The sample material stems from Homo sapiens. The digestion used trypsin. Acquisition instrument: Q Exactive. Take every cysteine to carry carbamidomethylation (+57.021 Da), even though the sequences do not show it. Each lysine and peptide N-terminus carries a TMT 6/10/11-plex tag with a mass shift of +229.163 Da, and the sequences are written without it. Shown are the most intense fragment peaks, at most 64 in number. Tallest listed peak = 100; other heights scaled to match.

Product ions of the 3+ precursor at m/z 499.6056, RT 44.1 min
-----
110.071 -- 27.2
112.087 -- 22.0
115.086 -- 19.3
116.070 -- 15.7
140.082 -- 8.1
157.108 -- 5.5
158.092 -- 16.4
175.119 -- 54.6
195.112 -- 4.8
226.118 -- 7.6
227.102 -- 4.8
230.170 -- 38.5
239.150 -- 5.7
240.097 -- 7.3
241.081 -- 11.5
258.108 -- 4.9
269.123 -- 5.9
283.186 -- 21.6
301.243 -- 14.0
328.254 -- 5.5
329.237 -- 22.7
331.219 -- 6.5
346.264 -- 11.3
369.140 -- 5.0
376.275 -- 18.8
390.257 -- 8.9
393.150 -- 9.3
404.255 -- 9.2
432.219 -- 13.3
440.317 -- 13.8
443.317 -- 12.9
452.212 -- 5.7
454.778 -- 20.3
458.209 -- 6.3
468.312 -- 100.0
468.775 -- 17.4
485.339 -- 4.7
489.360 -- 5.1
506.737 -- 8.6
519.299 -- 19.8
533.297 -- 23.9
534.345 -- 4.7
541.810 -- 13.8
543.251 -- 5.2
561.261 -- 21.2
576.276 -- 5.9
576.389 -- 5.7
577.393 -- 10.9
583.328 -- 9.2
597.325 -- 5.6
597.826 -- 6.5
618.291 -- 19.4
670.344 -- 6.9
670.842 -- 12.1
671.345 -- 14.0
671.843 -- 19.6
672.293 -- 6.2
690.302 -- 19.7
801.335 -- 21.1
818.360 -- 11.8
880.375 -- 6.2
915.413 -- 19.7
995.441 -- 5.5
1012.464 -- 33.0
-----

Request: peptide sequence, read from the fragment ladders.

The neutral mass calculated from the precursor m/z 499.6056 and charge 3+ is 1495.795 Da.

The y series is read from the C-terminus and starts from water plus a proton (19.018):
y1 175.119: +156.101 = R
y3 432.219: +257.100 = a gap, perhaps A + W, or C(+57.02) + P, or E + Q
y4 561.261: +129.042 = E
y5 690.302: +129.041 = E
y6 818.360: +128.058 = Q
y7 915.413: +97.053 = P
y8 1012.464: +97.051 = P
From the final y ion to the full peptide (MH+): 484.34 = a gap, perhaps R + V, after taking off the terminal +229.16

b-ion ladder, read starting at the N-terminus, from a single proton (1.007):
b1 329.237: +328.230 = V with the terminal +229.16
b2 485.339: +156.102 = R

From these steps alone: VRPPQEE[gap 257.100]R.

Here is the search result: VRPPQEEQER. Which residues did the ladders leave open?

257.100 = QE (calculated 257.101)
Whole peptide: calculated 1495.795 Da, measured 1495.795.

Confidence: near certain
Explained peaks: y1 (175.12), y3 (432.22), y4 (561.26), y5 (690.30), y6 (818.36), y7 (915.41), y7++ (458.21), y8 (1012.46), y8++ (506.74), b1 (329.24), b2 (485.34), b5++ (404.26), b6++ (468.78), b7++ (533.30), b8++ (597.33), y1-H2O (157.11), y1-NH3 (158.09), y4-H2O (543.25), y5-H2O (672.29), y6-NH3 (801.34), y8-NH3 (995.44), y9-NH3++ (576.28), b2-NH3 (468.31), b3-NH3++ (283.19), b4-H2O++ (331.22), a1 (301.24), PP internal (195.11), PQ internal (226.12), QE-H2O internal (240.10), QE internal (258.11), PPQE internal (452.21), imm(R-NH3) (112.09), tag ion (230.17), b8++ isotope (597.83)